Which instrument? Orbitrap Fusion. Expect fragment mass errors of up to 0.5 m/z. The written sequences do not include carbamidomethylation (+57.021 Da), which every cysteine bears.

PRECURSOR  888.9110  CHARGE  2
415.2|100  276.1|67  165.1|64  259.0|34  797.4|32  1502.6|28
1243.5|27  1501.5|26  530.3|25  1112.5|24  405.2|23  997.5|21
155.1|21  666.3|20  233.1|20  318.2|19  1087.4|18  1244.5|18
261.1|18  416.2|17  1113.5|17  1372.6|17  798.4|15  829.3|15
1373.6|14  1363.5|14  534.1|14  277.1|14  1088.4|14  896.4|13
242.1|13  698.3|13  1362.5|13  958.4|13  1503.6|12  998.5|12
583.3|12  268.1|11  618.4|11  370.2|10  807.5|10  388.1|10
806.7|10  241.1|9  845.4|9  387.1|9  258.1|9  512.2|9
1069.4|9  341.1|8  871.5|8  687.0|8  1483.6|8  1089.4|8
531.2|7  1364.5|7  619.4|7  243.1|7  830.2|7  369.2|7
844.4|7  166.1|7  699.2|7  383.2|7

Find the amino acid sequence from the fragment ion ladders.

The precursor's neutral mass is 1775.807 Da, given m/z 888.9110 and charge 2+.

We read the y series from the C-terminus, starting from water plus a proton (19.018):
y ion 155.1: +136.1 = a gap that this step does not resolve
y ion 318.2: +163.1 = Y
y ion 415.2: +97.0 = P
y ion 530.3: +115.1 = D
y ion 666.3: +136.0 = a gap that this step does not resolve
y ion 797.4: +131.1 = M
y ion 896.4: +99.0 = V
y ion 997.5: +101.1 = T
y ion 1112.5: +115.0 = D
y ion 1243.5: +131.0 = M
y ion 1372.6: +129.1 = E
y ion 1501.5: +128.9 = E
Step from the final y ion to the whole peptide (MH+): 275.3 = a gap, perhaps C(+57.02) + D, or F + K/Q, or K/Q + M(+15.99)

b ions in order from the N-terminus, measured from a proton (1.007):
b2 276.1: +275.1 = a gap, perhaps C(+57.02) + D, or F + K/Q, or K/Q + M(+15.99)
b3 405.2: +129.1 = E
b4 534.1: +128.9 = E
b ion 1362.5: +828.4 = a gap that this step does not resolve
MH+ less water exceeds the last b ion by 396.3, corresponding to a gap that this step does not resolve

These steps get as far as [275.1 Da]EEMDTVM[136.0 Da]DPY[136.1 Da], leaving the gaps open.

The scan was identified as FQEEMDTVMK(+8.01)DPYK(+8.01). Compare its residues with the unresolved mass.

The gap of 275.1 is FQ, calculated 275.127.
The gap of 136.0 is K(+8.01), calculated 136.109.
The gap of 136.1 is K(+8.01), calculated 136.109.
Peptide mass: 1775.808 Da (calculated).

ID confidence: firm
Identified fragments: 155.1 (y1) | 258.1 (b2-18) | 259.0 (b2-17) | 276.1 (b2) | 318.2 (y2) | 387.1 (b3-18) | 388.1 (b3-17) | 405.2 (b3) | 415.2 (y3) | 416.2 (y3 iso1) | 512.2 (y4-18) | 530.3 (y4) | 531.2 (y4 iso1) | 534.1 (b4) | 666.3 (y5) | 687.0 (y11^2+) | 797.4 (y6) | 798.4 (y6 iso1) | 896.4 (y7) | 997.5 (y8) | 998.5 (y8 iso1) | 1112.5 (y9) | 1113.5 (y9 iso1) | 1243.5 (y10) | 1244.5 (y10 iso1) | 1362.5 (b11) | 1372.6 (y11) | 1373.6 (y11 iso1) | 1483.6 (y12-18) | 1501.5 (y12) | 1502.6 (y12 iso1)